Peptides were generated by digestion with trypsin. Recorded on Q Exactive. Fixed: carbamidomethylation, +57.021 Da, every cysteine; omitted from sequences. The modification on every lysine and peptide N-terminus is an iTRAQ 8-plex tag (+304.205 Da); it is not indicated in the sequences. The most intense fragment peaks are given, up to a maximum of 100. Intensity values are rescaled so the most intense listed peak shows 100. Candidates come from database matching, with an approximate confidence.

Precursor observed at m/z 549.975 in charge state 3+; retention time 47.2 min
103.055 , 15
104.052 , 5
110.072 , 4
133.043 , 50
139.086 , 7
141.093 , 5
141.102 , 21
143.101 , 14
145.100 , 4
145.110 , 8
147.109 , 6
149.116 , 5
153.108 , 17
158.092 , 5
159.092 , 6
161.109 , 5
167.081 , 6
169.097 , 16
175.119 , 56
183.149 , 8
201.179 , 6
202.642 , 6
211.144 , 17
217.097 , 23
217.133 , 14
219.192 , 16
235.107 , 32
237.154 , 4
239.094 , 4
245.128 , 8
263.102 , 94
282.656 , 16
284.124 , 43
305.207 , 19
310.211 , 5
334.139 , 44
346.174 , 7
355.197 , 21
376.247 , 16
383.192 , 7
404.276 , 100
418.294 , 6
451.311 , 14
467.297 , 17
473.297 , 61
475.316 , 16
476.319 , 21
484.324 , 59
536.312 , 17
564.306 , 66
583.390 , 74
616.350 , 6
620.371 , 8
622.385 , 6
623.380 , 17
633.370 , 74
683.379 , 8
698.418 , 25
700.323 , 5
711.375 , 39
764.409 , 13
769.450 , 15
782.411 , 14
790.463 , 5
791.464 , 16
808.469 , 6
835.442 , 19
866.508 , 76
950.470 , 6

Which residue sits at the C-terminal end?
Arginine, symbol R.

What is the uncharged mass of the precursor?
1646.903 Da, from (m/z − 1.00728) × 3.

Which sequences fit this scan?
{"VCFAPADVPLVR": "near certain"}

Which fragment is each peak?
404.276 → b1+
866.508 → y8+
583.390 → y5+
564.306 → b2+
484.324 → y4+
175.119 → y1+
133.043 → C(cam) immonium
284.124 → int. PAD
711.375 → b3+
698.418 → y6+
536.312 → a2+
467.297 → y4-NH3+
769.450 → y7+
782.411 → b4+
764.409 → b4-H2O+
683.379 → a3+
383.192 → int. PADV
158.092 → y1-NH3+
310.211 → int. VPL